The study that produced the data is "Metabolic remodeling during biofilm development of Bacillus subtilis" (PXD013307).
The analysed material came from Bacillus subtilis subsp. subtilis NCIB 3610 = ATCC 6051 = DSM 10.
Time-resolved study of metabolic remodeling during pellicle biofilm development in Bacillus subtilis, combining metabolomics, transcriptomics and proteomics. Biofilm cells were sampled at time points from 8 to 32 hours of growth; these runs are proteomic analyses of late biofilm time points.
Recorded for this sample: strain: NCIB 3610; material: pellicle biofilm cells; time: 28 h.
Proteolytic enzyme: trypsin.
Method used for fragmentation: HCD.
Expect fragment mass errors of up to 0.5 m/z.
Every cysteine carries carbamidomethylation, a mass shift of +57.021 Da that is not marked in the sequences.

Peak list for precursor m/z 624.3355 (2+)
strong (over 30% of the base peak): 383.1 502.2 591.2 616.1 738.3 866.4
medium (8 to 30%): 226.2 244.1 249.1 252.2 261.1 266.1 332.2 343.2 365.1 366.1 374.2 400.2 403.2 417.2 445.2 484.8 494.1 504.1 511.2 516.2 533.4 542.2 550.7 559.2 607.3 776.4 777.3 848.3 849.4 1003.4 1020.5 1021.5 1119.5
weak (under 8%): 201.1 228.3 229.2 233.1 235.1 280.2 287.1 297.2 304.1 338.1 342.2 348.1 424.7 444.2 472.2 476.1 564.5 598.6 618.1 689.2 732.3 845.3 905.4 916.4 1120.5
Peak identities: 261.1 (y2+); 332.2 (y3+); 403.2 (y4+); 516.2 (y5+); 776.4 (y7+); 905.4 (y8+); 1020.5 (y9+); 1119.5 (y10+); 228.3 (b2+); 343.2 (b3+); 472.2 (b4+); 732.3 (b6+); 845.3 (b7+); 916.4 (b8+); 244.1 (y2-NH3+); 1003.4 (y9-NH3+); 444.2 (a4+); 777.3 (y7+ 13C); 1021.5 (y9+ 13C); 1120.5 (y10+ 13C)
Peptide call: KVDEPYLAANK
P(correct): 0.99
Modifications: none; Precursor mass error: +0.6 ppm; Intensity explained: 24%; Cleavages seen: 8 of 10; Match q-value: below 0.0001; From protein: Signal peptidase I S (sipS, P28628); Species: Bacillus subtilis; Observed mass: 1246.656 Da